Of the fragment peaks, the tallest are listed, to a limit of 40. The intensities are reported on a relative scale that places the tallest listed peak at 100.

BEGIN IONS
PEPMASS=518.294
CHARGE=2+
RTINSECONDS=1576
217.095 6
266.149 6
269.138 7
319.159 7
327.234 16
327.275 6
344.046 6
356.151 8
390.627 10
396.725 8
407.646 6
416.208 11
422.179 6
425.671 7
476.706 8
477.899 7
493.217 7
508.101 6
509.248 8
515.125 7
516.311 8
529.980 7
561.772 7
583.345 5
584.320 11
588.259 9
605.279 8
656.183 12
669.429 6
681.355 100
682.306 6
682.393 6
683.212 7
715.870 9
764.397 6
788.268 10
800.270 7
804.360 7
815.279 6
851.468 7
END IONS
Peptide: IAGLPPAPDGK
Confidence: about even, 60%
Neutral mass: 1034.573 Da
Interpreted peaks:
266.149	int. PPA
319.159	y3
416.208	y4
681.355	y7
851.468	y9

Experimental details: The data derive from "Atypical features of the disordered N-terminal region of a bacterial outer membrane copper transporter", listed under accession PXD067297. Organism of origin: Caulobacter vibrioides NA1000. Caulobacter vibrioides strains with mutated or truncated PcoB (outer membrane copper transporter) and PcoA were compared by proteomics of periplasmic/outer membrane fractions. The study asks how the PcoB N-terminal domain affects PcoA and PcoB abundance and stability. The sample: strain: NA1000; medium: PYE. The sample was digested using trypsin. Instrument of acquisition: timsTOF Pro.